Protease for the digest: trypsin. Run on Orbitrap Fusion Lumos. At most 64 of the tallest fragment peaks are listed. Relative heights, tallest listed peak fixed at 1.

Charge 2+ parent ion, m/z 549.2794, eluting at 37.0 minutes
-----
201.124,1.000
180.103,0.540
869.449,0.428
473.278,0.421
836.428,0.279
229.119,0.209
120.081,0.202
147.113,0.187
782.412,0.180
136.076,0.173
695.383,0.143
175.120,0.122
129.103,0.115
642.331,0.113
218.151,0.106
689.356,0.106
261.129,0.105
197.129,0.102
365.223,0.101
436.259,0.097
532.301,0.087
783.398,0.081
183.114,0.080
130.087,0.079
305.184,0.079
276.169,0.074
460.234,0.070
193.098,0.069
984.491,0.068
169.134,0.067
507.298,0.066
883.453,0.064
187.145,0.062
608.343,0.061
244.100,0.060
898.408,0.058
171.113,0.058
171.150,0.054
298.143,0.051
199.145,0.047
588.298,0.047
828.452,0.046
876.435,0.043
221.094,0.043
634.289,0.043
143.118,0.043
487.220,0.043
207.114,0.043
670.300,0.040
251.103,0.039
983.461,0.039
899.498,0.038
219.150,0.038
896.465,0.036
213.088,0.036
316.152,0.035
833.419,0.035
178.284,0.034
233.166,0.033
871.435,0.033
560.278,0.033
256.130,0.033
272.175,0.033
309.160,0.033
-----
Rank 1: DLSSSTAAFAK [0.99]
Modified residues: none
Monoisotopic mass: 1096.5401 Da
Precursor error: +3.8 ppm
Intensity explained: 44%
Cleavages seen: 9 of 10
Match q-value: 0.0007
Precursor neutral mass: 1096.544 Da
Order not fixed by the main ion series: D1-L2
Explained peaks: 147.113 -> y1, 218.151 -> y2, 365.223 -> y3, 436.259 -> y4, 507.298 -> y5, 608.343 -> y6, 695.383 -> y7, 782.412 -> y8, 869.449 -> y9, 229.119 -> b2, 316.152 -> b3, 129.103 -> y1-H2O, 130.087 -> y1-NH3, 298.143 -> b3-H2O, 201.124 -> a2, 120.081 -> F immonium